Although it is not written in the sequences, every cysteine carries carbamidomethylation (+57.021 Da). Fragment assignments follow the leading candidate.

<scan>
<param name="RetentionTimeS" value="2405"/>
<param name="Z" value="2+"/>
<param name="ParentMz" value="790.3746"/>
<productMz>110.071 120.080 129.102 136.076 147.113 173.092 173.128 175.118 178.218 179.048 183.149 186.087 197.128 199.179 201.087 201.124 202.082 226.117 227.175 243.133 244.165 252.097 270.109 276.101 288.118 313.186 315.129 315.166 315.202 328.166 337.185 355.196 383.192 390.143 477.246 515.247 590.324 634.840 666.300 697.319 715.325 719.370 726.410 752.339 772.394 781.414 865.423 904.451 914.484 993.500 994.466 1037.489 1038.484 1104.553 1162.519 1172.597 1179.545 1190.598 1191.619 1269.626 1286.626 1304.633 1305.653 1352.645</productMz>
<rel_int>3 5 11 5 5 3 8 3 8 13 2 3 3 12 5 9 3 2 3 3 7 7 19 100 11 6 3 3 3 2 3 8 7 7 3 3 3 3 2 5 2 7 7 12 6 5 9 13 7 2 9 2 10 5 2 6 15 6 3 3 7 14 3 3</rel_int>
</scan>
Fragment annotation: 179.05 = y1 +C, 276.10 = y2 +P, 390.14 = y3 +N, 752.34 = y6 +SKF, 865.42 = y7 +L, 994.47 = y8 +E, 1179.55 = y10 +GQ, 201.09 = b2 +EA, 288.12 = b3 +S, 715.33 = b7, 1190.60 = b11, 1162.52 = y10-NH3, 270.11 = b3-H2O, 383.19 = b4-H2O, 697.32 = b7-H2O, 1172.60 = b11-H2O, 1286.63 = b12-H2O, 173.09 = a2, 173.13 = internal SI-CO, 186.09 = internal GQ, 201.12 = internal SI, 243.13 = internal EL, 315.13 = internal GQE, 477.25 = internal SKFN, 120.08 = F immonium, 1191.62 = b11 13C
Best hit: EASIGQELSKFNPC
Est. probability: 0.99
Modified residues: only the fixed ones
Molecular formula: C67H106N18O24S
Theoretical neutral mass: 1578.7348 Da
Precursor error: -0.1 ppm
Share of listed intensity explained: 58%
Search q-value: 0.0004
Termini: one end was not made by the enzyme
Order not shown by the fragments: E1-A2, G5-Q6, S9-F11

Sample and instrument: The sample: run type: standard; material: synthetic tryptic peptide pool. Fragmentation: HCD; instrument: Orbitrap Fusion ETD. Material: synthetic peptides.